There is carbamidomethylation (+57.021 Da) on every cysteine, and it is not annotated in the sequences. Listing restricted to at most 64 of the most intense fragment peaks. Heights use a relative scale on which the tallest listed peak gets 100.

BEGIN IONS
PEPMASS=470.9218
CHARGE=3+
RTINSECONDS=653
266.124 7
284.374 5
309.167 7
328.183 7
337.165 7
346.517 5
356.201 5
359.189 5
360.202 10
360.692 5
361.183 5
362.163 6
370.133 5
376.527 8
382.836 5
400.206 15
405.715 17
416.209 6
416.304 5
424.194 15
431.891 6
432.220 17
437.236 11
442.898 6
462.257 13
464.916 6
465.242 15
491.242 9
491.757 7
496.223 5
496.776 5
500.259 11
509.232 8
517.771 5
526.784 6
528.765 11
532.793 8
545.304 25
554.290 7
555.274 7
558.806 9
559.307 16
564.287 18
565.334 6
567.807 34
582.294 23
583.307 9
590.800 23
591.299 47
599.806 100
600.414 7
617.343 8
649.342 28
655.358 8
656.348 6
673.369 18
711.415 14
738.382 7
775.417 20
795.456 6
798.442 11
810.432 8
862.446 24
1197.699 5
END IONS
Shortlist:
1) LVAAGHSPM[Oxidation]DLKR (0.99)
Molecular formula: C60H103N19O18S; Monoisotopic mass: 1409.7449 Da; Precursor error: -1.0 ppm; Bond coverage: 8 of 12; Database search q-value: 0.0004; Species: Myxococcus xanthus; Stretches of unproven order: P8-D10, L11-R13
Interpreted peaks: 266.124 = int(AGH) | 337.165 = int(AAGH) | 376.527 = y10^3+ | 400.206 = y11^3+ | 416.304 = y3 | 464.916 = precursor-H2O^3+ | 465.242 = precursor-NH3^3+ | 500.259 = y8^2+ | 528.765 = y9^2+ | 555.274 = y10-H2O^2+ | 564.287 = y10^2+ | 567.807 = y11-CH4SO^2+ | 590.800 = y11-H2O^2+ | 591.299 = y11-NH3^2+ | 599.806 = y11^2+ | 617.343 = y12-CH4SO^2+ | 649.342 = y12^2+ | 711.415 = y6-CH4SO | 775.417 = y6 | 862.446 = y7

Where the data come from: The sample was sourced from Myxococcus xanthus DK 1622. Sample details: strain: DK1622 background; material: cells. Peptides were produced with trypsin as the protease. MS2 spectra: HCD, acquired on Orbitrap Exploris 480.